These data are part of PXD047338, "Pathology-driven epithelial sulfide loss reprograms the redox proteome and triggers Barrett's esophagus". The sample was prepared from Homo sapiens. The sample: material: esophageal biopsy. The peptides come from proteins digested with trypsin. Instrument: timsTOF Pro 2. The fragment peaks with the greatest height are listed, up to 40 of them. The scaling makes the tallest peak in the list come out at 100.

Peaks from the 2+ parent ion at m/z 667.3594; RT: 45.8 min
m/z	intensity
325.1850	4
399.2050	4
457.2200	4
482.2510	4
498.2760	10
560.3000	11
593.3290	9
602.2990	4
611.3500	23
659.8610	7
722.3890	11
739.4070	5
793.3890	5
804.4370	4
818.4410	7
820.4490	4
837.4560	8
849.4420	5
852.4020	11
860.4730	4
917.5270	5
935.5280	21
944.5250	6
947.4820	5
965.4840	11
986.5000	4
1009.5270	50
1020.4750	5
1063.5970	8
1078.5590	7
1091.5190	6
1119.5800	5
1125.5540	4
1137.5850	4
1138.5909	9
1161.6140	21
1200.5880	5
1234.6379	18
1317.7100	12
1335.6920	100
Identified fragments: 1009.5270 -> y10, 1137.5850 -> y11, 1234.6379 -> y12, 325.1850 -> b3, 935.5280 -> b9, 1161.6140 -> b11, 1119.5800 -> y11-H2O, 804.4370 -> b8-H2O, 611.3500 -> int(PGNTKI)
Top hit: VPQPGNTKIPEPG (very likely)
PTMs: none
Molecular formula: C59H96N16O19
Calculated monoisotopic mass: 1332.7038 Da
Mass error: +0.4 ppm
Bonds covered: 5 of 12
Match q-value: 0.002
From protein: Small proline-rich protein 3 (SPRR3, Q9UBC9)
Species: Homo sapiens
Precursor neutral mass: 1332.704 Da
Order not shown by the fragments: P4-I9, P10-E11, P12-G13